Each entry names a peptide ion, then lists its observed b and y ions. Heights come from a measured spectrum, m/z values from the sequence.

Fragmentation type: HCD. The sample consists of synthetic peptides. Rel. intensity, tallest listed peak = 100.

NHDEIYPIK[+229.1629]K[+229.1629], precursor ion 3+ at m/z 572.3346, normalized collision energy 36
252.109	49	b2
367.136	12	b3
367.270	6	y2++
376.276	32	y1
423.812	2	y3++
472.339	100	y4++
496.179	13	b4
553.871	85	y5++
609.263	4	b5
610.413	22	y6++
674.934	40	y7++
732.447	57	y8++
943.670	23	y4
1106.734	4	y5

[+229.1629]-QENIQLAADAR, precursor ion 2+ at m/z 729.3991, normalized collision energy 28
175.119	8	y1
246.156	100	y2
358.229	7	b1
361.183	1	y3
432.220	1	y4
487.271	5	b2
503.257	1	y5
601.314	4	b3
714.398	4	b4
842.457	3	b5
955.541	1	b6
1212.642	4	b9

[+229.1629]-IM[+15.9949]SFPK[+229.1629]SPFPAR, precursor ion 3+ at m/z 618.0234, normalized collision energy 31
175.119	100	y1
343.209	16	y3
343.254	41	b1
490.290	11	b2
564.840	51	y8++
577.322	15	b3
587.330	29	y5
589.854	21	b6++
633.370	30	b7++
638.374	27	y9++
674.362	25	y6
681.896	25	b8++
755.431	90	b9++
803.957	9	b10++
839.476	43	b11++
1128.673	13	y8
1275.741	3	y9

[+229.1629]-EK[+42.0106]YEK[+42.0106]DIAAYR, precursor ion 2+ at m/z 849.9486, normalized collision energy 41
175.119	95	y1
338.182	19	y2
359.213	63	b1
409.219	16	y3
480.257	28	y4
496.269	1	b5++
529.318	72	b2
593.341	100	y5
692.382	35	b3
708.367	9	y6
821.424	37	b4
878.473	11	y7
991.530	8	b5
1007.516	4	y8
1106.557	48	b6
1170.579	6	y9
1219.641	5	b7
1290.678	2	b8
1340.684	5	y10

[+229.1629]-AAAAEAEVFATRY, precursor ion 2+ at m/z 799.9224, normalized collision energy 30
182.081	1	y1
301.207	100	b1
338.182	10	y2
372.244	78	b2
439.230	11	y3
443.282	65	b3
510.267	13	y4
514.319	42	b4
643.361	55	b5
657.336	14	y5
709.385	56	b12++
714.398	30	b6
756.404	45	y6
843.441	84	b7
885.446	9	y7
942.509	41	b8
956.484	30	y8
1085.526	13	y9
1089.578	14	b9
1156.563	18	y10
1160.615	8	b10
1227.600	17	y11
1261.663	2	b11
1298.638	20	y12

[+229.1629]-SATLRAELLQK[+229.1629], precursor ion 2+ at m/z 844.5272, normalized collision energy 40
317.202	47	b1
376.276	100	y1
388.239	44	b2
479.780	20	b7++
489.287	77	b3
504.334	56	y2
536.322	8	b8++
592.864	5	b9++
600.387	9	y8++
602.371	40	b4
617.418	33	y3
656.893	9	b10++
730.502	38	y4
758.472	29	b5
859.545	14	y5
930.582	46	y6
958.552	27	b7
1071.636	7	b8
1184.720	12	b9
1312.779	15	b10

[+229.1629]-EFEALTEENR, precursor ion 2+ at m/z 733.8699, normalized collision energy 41
175.119	72	y1
289.162	55	y2
359.213	71	b1
418.204	30	y3
506.281	29	b2
547.247	7	y4
635.324	93	b3
648.295	11	y5
706.361	100	b4
761.379	10	y6
819.445	37	b5
832.416	28	y7
920.493	16	b6
961.458	6	y8
1108.527	22	y9

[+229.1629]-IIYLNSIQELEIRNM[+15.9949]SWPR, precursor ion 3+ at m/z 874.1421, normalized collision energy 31
343.254	100	b1
456.338	67	b2
538.277	67	y8++
659.340	33	y10++
1083.044	33	y17++
1139.586	67	y18++

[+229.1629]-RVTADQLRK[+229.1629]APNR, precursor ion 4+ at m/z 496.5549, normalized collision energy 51
175.119	100	y1
193.639	23	b1++
229.130	9	y4++
289.162	7	y2
293.697	5	b3++
386.215	46	y3
386.271	23	b1
386.729	93	b5++
404.589	15	y8+++
407.758	18	y5++
450.759	19	b6++
457.252	38	y4
466.611	5	y10+++
507.301	5	b7++
533.316	7	y12+++
585.351	12	b8++
657.424	11	b4
772.451	34	b5
799.470	4	y12++

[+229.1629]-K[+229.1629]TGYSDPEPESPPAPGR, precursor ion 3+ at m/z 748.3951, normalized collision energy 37
165.100	1	y3++
175.119	21	y1
232.140	2	y2
249.145	3	y5++
294.218	5	b1++
297.672	8	y6++
329.193	32	y3
341.188	1	y7++
344.742	5	b2++
373.252	16	b3++
400.230	9	y4
454.784	13	b4++
497.283	39	y5
498.300	22	b5++
555.813	100	b6++
587.428	17	b1
594.336	53	y6
604.340	5	b7++
668.861	14	b8++
681.368	41	y7
688.476	4	b2
745.497	6	b3
781.909	1	b10++
810.410	10	y8
907.463	50	y9
995.593	4	b5
1036.506	3	y10
1110.620	21	b6
1133.559	28	y11
1336.715	2	b8

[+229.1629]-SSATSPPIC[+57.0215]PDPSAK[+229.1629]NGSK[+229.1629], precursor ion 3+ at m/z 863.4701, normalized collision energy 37
317.202	3	b1
376.276	2	y1
404.234	4	b2
463.308	1	y2
475.271	8	b3
496.319	2	y5++
520.329	3	y3
531.837	3	y6++
575.353	1	y7++
576.319	14	b4
623.880	100	y8++
634.372	5	y4
663.351	29	b5
729.919	8	y10++
760.404	1	b6
809.935	4	y11++
857.457	2	b7
915.003	3	y13++
963.530	8	y14++
970.541	5	b8
991.630	2	y5
1062.667	2	y6
1130.571	2	b9
1246.752	8	y8
1342.651	5	b11
1458.832	3	y10

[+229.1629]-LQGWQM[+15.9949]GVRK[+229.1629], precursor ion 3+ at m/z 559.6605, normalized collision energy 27
266.692	6	y2++
316.226	12	y3++
343.254	85	b1
344.737	57	y4++
376.276	78	y1
418.255	3	y5++
471.313	66	b2
482.284	3	y6++
528.334	100	b3
575.324	5	y7++
603.834	18	y8++
651.353	8	b9++
667.864	38	y9++
688.467	8	y4
714.414	94	b4
842.472	54	b5
989.508	5	b6
1046.529	6	b7